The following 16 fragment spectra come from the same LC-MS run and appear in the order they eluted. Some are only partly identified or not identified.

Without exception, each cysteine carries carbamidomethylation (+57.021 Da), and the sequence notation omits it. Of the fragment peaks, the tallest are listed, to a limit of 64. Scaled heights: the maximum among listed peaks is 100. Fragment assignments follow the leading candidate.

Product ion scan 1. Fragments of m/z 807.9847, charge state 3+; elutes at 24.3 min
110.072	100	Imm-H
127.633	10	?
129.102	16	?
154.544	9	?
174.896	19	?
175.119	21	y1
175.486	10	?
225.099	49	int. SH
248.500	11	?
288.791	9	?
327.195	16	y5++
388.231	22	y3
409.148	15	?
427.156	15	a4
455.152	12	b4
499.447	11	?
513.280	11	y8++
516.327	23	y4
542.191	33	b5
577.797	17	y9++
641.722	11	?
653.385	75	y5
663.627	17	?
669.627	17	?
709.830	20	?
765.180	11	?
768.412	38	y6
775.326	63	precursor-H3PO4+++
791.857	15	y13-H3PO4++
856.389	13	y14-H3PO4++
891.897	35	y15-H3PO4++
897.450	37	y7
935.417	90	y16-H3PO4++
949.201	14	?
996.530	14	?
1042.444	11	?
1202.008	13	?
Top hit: DDSHSAEDS(ph)EDEKEDHKNVR, confident, 99%
Modified residues: phosphorylation on S9; Chemical formula: C91H141N30O46P; Calculated mass: 2420.9354 Da; Mass error: -1.3 ppm

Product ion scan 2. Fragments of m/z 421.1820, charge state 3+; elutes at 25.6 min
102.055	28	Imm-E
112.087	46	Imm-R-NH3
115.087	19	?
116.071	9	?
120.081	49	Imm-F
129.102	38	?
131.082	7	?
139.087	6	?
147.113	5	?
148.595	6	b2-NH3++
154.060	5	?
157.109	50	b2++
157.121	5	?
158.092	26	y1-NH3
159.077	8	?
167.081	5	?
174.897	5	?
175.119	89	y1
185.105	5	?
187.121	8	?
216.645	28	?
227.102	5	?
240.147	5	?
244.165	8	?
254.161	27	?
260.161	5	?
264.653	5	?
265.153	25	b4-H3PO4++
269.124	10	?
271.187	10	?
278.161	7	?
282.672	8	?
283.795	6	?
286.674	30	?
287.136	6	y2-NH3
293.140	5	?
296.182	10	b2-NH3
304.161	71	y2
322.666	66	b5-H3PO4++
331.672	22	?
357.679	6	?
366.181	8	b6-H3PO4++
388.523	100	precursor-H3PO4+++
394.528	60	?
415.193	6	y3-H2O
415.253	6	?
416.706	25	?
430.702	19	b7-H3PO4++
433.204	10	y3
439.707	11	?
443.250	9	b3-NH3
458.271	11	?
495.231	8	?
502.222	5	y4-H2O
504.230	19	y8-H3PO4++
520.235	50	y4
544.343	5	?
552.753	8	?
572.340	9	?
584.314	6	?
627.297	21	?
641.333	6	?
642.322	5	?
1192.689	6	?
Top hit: RRFS(ph)DSEER, confident, 99%
Modified residues: phosphorylation on S4; Chemical formula: C47H77N18O21P; Calculated mass: 1260.5248 Da; Mass error: -0.5 ppm

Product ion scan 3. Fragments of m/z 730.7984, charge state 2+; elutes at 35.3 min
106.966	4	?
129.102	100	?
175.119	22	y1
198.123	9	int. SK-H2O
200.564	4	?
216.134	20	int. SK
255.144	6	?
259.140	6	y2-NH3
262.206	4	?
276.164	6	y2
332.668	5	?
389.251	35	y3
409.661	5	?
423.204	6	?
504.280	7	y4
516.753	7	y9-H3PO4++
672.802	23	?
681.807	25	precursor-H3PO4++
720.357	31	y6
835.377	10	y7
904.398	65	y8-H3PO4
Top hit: EGGSKS(ph)DSEDITR, confident, 98%
Modified residues: phosphorylation on S6; Chemical formula: C53H90N17O29P; Calculated mass: 1459.5828 Da; Mass error: -0.4 ppm

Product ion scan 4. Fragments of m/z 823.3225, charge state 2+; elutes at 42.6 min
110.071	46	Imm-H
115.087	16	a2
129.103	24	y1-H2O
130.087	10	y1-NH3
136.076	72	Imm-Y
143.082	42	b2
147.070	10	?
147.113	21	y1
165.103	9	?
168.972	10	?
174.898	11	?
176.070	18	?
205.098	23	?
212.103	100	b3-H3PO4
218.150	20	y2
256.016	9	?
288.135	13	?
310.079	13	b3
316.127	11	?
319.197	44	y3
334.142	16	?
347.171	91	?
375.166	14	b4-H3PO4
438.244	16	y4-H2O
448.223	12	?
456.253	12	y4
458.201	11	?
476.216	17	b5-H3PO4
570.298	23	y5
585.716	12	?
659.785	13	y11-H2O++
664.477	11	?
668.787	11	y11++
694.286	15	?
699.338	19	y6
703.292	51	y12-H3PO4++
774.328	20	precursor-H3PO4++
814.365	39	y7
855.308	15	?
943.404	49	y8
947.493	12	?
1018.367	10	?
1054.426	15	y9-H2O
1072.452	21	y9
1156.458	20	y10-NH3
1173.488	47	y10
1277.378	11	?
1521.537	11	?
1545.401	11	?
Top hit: AAS(ph)YTEEDENHTAK, confident, 99%
Modified residues: phosphorylation on S3; Chemical formula: C64H97N18O31P; Calculated mass: 1644.6305 Da; Mass error: -0.0 ppm

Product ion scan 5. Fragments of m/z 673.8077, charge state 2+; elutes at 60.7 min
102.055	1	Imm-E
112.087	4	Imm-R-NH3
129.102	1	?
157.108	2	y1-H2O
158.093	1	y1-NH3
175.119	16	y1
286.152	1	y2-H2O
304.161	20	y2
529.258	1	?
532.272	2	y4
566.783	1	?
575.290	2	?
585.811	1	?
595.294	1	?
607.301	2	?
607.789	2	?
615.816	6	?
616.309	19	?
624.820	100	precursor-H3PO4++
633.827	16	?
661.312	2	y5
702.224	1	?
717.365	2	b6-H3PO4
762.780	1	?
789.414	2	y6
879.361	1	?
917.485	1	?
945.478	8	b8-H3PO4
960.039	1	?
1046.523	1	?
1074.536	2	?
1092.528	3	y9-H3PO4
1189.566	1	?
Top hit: RS(ph)FSKEVEER, tentative, 55% or RSFS(ph)KEVEER, tentative, 45%
The site of the modification is ambiguous.

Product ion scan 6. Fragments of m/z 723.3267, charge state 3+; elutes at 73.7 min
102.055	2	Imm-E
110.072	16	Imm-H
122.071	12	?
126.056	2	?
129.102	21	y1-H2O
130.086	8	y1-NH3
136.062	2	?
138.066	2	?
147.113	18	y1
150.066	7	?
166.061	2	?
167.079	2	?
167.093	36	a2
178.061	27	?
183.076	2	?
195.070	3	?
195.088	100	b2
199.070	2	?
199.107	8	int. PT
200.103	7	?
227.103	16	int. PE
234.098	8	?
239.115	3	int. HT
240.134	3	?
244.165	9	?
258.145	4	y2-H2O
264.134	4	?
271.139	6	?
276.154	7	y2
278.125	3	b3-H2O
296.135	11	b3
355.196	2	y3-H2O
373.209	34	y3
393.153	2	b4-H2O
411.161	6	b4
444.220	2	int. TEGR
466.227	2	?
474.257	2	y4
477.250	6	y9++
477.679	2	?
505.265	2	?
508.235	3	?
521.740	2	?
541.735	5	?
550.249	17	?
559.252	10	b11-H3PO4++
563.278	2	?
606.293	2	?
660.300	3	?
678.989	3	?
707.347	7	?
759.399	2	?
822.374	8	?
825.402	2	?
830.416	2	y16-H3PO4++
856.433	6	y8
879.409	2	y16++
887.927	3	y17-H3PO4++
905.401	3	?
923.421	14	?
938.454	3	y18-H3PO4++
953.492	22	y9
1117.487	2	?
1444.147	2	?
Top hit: GHTDTEGRPPS(ph)PPPTSTPEK, fairly confident, 90% or GHTDT(ph)EGRPPSPPPTSTPEK, doubtful, 10%
The site of the modification is ambiguous.
Modified residues: phosphorylation on S11; Chemical formula: C88H139N26O36P; Calculated mass: 2166.9583 Da; Mass error: -0.0 ppm

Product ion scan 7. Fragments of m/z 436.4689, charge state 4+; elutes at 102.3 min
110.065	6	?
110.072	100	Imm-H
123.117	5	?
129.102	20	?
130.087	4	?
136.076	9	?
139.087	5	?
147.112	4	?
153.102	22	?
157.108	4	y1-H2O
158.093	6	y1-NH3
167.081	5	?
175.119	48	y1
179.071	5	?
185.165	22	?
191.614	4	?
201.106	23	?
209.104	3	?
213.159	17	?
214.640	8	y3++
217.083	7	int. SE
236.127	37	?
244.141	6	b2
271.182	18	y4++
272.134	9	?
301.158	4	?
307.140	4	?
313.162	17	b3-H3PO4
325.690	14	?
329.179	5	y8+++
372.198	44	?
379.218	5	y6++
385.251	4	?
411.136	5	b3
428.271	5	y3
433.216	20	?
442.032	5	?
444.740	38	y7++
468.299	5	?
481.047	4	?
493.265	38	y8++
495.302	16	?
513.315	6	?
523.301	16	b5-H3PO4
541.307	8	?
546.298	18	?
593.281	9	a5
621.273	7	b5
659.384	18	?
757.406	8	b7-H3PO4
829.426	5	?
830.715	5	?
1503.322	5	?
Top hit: SRS(ph)PLHPMSEIPRR, fairly confident, 95%
Modified residues: phosphorylation on S3; Chemical formula: C70H120N25O23PS; Calculated mass: 1741.8447 Da; Mass error: +1.0 ppm

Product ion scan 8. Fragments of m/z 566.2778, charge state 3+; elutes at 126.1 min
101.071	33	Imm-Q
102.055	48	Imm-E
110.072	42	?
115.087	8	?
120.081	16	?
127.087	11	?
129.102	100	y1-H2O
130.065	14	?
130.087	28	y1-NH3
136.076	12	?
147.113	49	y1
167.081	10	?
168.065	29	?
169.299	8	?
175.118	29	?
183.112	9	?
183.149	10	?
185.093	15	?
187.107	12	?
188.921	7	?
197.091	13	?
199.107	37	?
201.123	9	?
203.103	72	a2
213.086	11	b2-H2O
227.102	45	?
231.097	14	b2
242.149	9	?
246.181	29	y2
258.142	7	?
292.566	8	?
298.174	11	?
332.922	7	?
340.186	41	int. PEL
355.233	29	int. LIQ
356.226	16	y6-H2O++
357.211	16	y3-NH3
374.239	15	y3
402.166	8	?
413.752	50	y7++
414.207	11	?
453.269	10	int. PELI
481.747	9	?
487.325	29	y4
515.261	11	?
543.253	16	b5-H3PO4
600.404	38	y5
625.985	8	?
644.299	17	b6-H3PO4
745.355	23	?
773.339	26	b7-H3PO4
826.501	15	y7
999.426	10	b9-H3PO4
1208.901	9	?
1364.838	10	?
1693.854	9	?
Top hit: TESRS(ph)TEPELIQVK, tentative, 50% or TES(ph)RSTEPELIQVK, tentative, 40% or TESRST(ph)EPELIQVK, doubtful, 10%
The site of the modification is ambiguous.

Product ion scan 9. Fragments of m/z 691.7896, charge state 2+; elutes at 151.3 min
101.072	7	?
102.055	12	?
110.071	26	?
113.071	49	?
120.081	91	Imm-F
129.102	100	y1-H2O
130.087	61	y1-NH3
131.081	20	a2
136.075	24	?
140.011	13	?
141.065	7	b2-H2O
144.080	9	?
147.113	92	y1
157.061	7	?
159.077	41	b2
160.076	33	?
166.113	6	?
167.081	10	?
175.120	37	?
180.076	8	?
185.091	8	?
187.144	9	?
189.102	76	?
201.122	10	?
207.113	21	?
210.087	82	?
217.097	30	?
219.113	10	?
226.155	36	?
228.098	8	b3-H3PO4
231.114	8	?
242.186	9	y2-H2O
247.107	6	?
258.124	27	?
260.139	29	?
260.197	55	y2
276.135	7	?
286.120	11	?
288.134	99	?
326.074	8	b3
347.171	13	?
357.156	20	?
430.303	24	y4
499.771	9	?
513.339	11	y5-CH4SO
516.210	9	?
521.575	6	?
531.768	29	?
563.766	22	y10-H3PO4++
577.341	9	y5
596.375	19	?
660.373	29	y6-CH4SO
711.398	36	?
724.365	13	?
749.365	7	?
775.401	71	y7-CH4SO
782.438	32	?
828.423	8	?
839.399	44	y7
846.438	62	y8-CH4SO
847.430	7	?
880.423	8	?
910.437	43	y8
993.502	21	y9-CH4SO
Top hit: ASS(ph)FADM(ox)M(ox)GILK, fairly confident, 95%
Modified residues: phosphorylation on S3, oxidation on M7 and oxidation on M8; Chemical formula: C55H92N13O22PS2; Calculated mass: 1381.5659 Da; Mass error: -0.9 ppm

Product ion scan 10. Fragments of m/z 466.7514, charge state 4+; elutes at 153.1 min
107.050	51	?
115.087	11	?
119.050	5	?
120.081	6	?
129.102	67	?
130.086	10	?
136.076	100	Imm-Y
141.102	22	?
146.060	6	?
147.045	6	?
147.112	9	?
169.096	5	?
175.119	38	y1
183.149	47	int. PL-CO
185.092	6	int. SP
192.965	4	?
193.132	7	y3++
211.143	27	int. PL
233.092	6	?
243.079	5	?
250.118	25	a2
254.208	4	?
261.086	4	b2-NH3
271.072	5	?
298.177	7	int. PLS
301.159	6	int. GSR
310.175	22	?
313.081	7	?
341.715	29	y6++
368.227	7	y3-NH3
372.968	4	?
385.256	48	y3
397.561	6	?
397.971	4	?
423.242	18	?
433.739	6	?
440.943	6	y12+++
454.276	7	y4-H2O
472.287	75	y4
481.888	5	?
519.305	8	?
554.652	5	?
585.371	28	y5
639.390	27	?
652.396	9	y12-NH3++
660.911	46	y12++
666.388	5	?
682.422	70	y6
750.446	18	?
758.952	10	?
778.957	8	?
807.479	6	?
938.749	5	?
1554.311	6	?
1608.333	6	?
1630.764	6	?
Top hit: NYS(ph)VGSRPLKPLSPLR, fairly confident, 85% or NY(ph)SVGSRPLKPLSPLR, doubtful, 5%
The site of the modification is ambiguous.
Modified residues: phosphorylation on S3; Chemical formula: C80H135N24O25P; Calculated mass: 1862.9768 Da; Mass error: -0.2 ppm

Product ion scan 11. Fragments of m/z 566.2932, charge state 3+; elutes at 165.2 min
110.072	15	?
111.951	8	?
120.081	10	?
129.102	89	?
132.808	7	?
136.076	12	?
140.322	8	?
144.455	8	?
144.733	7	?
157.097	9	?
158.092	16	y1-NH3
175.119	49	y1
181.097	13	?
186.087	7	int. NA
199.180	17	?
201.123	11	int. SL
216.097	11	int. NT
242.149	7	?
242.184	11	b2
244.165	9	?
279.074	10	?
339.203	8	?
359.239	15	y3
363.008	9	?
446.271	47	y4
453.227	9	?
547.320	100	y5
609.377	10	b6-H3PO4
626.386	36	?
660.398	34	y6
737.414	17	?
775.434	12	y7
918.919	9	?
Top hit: LKS(ph)LNANTDITSLAR, fairly confident, 85% or LKSLNANT(ph)DITSLAR, doubtful, 10%
The site of the modification is ambiguous.
Modified residues: phosphorylation on S3; Chemical formula: C68H122N21O27P; Calculated mass: 1695.8557 Da; Mass error: +1.2 ppm

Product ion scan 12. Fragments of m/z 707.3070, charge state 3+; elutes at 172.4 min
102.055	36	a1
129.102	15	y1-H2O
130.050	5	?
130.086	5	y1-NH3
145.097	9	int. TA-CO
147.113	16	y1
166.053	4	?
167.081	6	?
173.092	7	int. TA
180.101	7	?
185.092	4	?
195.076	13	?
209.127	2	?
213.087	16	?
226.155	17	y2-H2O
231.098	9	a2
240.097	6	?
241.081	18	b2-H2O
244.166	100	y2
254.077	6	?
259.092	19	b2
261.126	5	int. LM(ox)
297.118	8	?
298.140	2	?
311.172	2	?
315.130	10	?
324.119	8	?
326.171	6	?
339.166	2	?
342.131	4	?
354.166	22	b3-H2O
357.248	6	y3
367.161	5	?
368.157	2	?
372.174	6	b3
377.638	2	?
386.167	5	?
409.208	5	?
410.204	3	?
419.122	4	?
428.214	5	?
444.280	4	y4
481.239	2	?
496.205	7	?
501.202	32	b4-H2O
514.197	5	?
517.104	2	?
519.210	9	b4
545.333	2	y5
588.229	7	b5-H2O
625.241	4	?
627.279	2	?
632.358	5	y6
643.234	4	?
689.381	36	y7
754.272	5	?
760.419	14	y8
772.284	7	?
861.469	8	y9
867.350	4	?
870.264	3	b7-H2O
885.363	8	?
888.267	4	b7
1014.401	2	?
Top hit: EELM(ox)SS(ph)DLEETAGSTSIPK, tentative, 55% or EELM(ox)S(ph)SDLEETAGSTSIPK, tentative, 45%
The site of the modification is ambiguous.

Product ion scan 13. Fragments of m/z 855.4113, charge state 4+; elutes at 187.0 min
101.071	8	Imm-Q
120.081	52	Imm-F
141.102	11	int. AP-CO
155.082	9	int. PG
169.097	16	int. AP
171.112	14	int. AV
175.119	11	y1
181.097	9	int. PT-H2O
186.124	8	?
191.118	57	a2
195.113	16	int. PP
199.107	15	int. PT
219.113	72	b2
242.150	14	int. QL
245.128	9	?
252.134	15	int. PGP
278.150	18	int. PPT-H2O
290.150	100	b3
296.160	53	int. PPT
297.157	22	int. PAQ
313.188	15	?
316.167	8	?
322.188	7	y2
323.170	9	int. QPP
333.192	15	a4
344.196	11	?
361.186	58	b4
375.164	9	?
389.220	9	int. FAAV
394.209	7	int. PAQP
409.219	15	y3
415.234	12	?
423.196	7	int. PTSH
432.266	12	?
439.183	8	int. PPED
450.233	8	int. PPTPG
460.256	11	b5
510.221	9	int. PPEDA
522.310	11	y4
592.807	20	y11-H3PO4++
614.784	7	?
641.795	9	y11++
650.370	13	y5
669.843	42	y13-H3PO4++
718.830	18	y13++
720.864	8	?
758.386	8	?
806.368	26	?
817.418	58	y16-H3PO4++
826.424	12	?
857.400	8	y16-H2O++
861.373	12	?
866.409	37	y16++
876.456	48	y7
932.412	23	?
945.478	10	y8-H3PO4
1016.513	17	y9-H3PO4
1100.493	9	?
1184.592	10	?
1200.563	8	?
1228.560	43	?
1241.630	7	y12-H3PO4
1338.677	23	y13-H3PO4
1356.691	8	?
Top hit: AFAAVPTSHPPEDAPAQPPTPGPAAS(ph)PEQLSFR, confident, 99%
Modified residues: phosphorylation on S26; Chemical formula: C150H225N40O50P; Calculated mass: 3417.6031 Da; Mass error: +3.8 ppm

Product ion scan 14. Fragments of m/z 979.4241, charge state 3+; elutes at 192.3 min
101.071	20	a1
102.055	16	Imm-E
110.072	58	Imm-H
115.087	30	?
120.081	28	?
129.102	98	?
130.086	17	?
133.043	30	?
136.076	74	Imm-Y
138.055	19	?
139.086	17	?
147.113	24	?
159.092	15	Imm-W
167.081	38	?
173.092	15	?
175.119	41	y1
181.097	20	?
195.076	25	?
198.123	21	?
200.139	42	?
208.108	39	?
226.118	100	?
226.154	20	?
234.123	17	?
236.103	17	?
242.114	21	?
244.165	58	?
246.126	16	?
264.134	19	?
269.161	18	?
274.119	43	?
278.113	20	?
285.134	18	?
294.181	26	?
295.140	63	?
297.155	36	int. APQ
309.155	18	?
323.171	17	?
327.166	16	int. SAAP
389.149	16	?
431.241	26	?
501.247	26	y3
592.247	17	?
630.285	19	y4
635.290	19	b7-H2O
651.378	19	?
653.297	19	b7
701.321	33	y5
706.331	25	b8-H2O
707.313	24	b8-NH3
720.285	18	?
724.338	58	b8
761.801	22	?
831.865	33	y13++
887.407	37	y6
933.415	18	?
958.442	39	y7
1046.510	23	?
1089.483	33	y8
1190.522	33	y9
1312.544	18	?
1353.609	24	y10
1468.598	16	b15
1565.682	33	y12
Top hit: QSHAASAAPQASS(ph)PPDYTMAWAEYYR, leaning, 70% or QSHAASAAPQAS(ph)SPPDYTMAWAEYYR, doubtful, 20%
The site of the modification is ambiguous.

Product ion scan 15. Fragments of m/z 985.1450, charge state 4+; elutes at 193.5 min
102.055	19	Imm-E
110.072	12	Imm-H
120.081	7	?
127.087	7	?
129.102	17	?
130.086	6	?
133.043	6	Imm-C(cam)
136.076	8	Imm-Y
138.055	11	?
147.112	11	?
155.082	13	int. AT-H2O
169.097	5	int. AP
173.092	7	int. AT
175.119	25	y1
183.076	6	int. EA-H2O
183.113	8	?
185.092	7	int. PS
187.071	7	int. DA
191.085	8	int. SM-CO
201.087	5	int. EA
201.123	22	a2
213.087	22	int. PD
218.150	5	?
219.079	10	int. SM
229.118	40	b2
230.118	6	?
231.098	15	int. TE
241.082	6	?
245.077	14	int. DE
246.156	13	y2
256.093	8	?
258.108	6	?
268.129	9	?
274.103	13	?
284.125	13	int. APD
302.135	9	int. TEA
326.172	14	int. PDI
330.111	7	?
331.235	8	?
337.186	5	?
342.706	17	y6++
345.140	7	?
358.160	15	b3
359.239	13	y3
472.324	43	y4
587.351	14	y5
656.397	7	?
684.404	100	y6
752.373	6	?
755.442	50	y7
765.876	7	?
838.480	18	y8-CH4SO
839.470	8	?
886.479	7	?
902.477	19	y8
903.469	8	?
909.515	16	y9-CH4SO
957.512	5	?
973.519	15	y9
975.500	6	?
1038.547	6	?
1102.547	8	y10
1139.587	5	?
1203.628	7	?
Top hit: IDEPST(ph)PYHSMMGDDEDACSDTEATEAM(ox)APDILAR, tentative, 40% or IDEPSTPYHS(ph)MMGDDEDACSDTEATEAM(ox)APDILAR, doubtful, 20% or IDEPS(ph)TPYHSMMGDDEDACSDTEATEAM(ox)APDILAR, doubtful, 15% or IDEPSTPYHSMMGDDEDACS(ph)DTEATEAM(ox)APDILAR, doubtful, 5% or anything else, doubtful, 20%
The site of the modification is ambiguous.

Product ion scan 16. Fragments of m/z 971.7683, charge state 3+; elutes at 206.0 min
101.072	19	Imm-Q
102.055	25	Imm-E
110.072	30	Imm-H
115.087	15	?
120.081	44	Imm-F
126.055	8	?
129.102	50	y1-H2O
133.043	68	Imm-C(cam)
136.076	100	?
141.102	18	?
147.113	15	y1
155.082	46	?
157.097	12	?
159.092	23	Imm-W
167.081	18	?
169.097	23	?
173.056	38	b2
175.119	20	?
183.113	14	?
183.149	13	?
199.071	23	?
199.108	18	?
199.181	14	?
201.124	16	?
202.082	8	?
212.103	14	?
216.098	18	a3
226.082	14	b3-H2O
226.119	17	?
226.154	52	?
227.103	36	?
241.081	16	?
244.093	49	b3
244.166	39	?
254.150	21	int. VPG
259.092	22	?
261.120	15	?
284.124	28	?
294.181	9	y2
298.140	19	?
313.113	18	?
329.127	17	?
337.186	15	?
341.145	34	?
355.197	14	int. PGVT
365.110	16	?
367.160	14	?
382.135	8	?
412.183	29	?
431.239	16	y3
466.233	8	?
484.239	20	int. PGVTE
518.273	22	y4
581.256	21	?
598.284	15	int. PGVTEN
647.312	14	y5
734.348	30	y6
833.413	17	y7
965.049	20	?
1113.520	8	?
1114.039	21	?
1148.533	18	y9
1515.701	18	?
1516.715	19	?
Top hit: DGACSVPGVTENLGQS(ph)LWEVSESHFK, leaning, 70% or DGACS(ph)VPGVTENLGQSLWEVSESHFK, doubtful, 10% or DGACSVPGVT(ph)ENLGQSLWEVSESHFK, doubtful, 5%
The site of the modification is ambiguous.

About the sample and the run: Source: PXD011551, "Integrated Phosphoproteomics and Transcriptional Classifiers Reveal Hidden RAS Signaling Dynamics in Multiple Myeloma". Species: Homo sapiens. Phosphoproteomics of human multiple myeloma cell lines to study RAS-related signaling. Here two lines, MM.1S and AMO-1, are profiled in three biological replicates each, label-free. Cells lysed in guanidine HCl, trypsin digested, desalted on C18, phosphopeptides enriched by Fe3+-IMAC; nanoLC 3.5 h gradient on C18, Q Exactive Plus, data-dependent HCD, label-free. Recorded for this sample: health: multiple myeloma; strain: MM.1S; extract: phosphopeptide enrichment (Fe3+-IMAC). Enzyme used for proteolysis: trypsin. For these measurements the instrument was Q Exactive Plus and fragmentation was done by HCD.